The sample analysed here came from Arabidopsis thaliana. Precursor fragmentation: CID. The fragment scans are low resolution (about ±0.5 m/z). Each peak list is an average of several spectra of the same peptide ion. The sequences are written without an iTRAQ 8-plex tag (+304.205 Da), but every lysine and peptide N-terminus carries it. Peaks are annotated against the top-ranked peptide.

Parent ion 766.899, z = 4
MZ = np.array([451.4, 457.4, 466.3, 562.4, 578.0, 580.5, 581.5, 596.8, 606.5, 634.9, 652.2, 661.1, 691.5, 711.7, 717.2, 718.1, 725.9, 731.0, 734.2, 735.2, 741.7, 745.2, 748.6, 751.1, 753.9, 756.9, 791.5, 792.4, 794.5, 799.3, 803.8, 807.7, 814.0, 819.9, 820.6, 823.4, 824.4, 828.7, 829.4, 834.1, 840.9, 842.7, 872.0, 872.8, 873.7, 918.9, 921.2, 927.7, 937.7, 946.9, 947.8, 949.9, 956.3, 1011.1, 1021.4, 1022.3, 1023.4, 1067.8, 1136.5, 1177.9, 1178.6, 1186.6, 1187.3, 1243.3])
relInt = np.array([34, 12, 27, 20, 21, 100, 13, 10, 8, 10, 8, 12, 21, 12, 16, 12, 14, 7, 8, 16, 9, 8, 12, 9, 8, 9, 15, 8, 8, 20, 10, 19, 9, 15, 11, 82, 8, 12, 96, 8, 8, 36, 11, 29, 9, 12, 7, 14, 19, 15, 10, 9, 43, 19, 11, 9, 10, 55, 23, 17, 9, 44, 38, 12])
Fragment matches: 451.4: y1 +K; 580.5: y2 +E; 794.5: y4 +TL; 466.3: y5++ +H; 799.3: y10++; 842.7: y11++ +S; 927.7: y13++ +GL; 956.3: y14++ +G; 1023.4: b6; 606.5: b8++ +MG; 691.5: b10++ +GL; 872.8: b13++ +SYL; 937.7: b14++ +E; 1011.1: b15++ +F; 1067.8: b16++ +L; 1186.6: b18++ +HT; 1243.3: b19++ +L; 562.4: y2-H2O or y11+++; 1136.5: b7-H2O or b17++; 581.5: y2 isotope
Rank 1: GWMSEQMGGLSYLEFLHTLEK
Chance of being right: 99%
Formula: C125[13C]14H214N32[15N]2O39S2
Cleavages seen: 13 of 20
From protein: Presequence protease 1, chloroplastic/mitochondrial (PREP1, Q9LJL3)
Position in protein: 797-817
Protein's organism: Arabidopsis thaliana